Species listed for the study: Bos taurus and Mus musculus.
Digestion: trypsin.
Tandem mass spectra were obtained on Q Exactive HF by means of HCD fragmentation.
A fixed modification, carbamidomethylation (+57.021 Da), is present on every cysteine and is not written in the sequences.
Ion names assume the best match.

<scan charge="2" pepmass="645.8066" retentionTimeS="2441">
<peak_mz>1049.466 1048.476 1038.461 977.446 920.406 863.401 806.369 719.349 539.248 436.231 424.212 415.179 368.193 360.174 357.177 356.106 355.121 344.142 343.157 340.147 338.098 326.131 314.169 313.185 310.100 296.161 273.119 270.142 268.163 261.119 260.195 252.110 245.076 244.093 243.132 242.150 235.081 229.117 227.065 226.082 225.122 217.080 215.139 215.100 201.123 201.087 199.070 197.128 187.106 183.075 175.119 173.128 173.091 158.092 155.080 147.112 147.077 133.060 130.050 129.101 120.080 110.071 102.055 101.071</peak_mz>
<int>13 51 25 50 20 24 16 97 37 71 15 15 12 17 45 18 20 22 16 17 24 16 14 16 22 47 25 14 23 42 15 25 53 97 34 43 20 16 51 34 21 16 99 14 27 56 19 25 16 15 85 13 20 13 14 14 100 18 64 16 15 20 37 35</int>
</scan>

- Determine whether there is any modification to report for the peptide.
  No, there is none to report.

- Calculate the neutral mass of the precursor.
  Neutral mass: 1289.599 Da; formula: (m/z − 1.00728) × 2.

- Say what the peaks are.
  y(1) +R = 175.12, y(4) +GGF = 436.23, y(7) +PAD = 719.35, y(7) 2+ = 360.17, y(8) +S = 806.37, y(9) +G = 863.40, y(10) +G = 920.41, y(11) +G = 977.45, y(12) +A = 1048.48, b(2) +EL = 243.13, b(3) +A = 314.17, y(1)-NH3 = 158.09, b(2)-H2O = 225.12, b(3)-H2O = 296.16, a(1) = 102.06, a(2) = 215.14, internal-LAG = 242.15, internal-ADG = 244.09, imm. F = 120.08

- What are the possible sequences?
  ELAGGGSPADGGFR
ID confidence: confident, 99%
Other contenders: none found

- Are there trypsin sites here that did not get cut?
  None present.

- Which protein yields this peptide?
  NAD kinase 2, mitochondrial (Nadk2, Q8C5H8, Mus musculus), residues 42 to 55.

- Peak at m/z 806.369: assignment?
  For m/z 806.369, the assignment is y(8): the last 8 residues (SPADGGFR), charge 1+.

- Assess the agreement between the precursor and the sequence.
  The error is -1.1 ppm, given a calculated m/z of 645.8073.